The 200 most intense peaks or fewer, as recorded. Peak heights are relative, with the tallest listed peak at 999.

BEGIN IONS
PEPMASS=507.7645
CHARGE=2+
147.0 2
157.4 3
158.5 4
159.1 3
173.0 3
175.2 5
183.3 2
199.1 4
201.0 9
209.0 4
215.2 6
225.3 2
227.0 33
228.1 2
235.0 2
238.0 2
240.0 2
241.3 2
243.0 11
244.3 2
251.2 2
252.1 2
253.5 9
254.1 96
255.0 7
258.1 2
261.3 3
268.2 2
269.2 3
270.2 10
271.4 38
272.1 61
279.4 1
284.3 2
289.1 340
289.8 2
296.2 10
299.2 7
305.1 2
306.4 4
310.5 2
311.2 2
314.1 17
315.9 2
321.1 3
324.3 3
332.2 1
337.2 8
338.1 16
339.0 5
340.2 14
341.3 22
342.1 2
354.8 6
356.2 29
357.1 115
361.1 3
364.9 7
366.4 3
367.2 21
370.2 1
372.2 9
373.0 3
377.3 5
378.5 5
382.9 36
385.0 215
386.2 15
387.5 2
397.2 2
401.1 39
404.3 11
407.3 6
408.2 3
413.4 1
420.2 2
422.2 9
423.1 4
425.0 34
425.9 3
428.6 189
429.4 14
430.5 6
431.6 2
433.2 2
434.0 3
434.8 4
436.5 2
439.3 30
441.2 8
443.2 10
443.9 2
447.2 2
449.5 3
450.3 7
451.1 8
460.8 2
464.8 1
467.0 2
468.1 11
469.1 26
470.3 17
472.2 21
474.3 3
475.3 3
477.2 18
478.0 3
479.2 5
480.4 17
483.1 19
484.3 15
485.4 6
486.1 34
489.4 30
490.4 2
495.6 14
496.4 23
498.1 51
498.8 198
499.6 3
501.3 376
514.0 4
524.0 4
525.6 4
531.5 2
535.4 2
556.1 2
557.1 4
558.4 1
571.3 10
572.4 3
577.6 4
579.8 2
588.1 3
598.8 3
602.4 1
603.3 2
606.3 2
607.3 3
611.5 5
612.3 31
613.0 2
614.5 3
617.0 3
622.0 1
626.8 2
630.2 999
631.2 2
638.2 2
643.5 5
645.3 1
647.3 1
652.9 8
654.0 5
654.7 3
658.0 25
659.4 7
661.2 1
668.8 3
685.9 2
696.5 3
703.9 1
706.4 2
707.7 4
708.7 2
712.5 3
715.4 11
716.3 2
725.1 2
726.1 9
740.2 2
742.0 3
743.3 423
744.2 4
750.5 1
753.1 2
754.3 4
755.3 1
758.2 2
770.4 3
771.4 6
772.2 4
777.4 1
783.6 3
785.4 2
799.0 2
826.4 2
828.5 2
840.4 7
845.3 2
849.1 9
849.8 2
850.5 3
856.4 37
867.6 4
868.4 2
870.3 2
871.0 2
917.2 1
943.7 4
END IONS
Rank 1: ASLIEPDGGR
Est. probability: 0.99
Mods: none
Chemical formula: C42H71N13O16
Explained intensity: 71%
Assigned peaks:
254.1,b3-H2O
289.1,y3
357.1,a4
367.2,b4-H2O
385.0,b4
428.6,y8++
472.2,y9++
498.8,parent-H2O++
501.3,y5
612.3,y6-H2O
630.2,y6
631.2,y6 M+1
743.3,y7
744.2,y7 M+1
856.4,y8

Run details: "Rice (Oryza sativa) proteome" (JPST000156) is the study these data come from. organism=Oryza sativa. Recorded for this sample: material: undifferentiated cultured cells; extract: tryptic digest; fraction: SCX fraction 2. The digestion used trypsin. The peptides were measured on LTQ Orbitrap. MS2 resolution: low (0.5 m/z tolerance).